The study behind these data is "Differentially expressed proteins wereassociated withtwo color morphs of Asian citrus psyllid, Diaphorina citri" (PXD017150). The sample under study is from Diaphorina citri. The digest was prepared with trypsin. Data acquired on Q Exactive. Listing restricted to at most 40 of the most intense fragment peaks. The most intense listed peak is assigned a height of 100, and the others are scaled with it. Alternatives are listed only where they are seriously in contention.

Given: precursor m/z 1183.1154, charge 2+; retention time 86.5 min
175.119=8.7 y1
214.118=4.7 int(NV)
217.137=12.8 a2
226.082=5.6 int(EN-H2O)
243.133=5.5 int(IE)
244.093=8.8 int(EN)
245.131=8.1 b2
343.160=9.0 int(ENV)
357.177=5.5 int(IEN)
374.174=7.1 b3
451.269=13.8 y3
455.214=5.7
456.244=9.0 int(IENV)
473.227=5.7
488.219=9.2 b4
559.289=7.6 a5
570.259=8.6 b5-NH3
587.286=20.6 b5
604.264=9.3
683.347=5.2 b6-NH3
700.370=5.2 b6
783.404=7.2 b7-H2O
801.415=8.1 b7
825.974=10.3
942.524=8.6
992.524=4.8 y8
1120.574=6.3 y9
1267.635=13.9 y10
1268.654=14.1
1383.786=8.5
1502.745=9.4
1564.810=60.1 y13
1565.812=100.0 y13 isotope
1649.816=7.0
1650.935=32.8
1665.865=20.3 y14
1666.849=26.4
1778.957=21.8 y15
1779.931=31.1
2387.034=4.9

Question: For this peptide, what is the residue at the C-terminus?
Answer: The residue is arginine (R).

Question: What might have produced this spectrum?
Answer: MIENVLTPTVFQNALQDYLR
How sure: confident

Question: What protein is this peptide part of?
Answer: Aminopeptidase N (LOC103509111, A0A3Q0IST3), residues 1 to 20.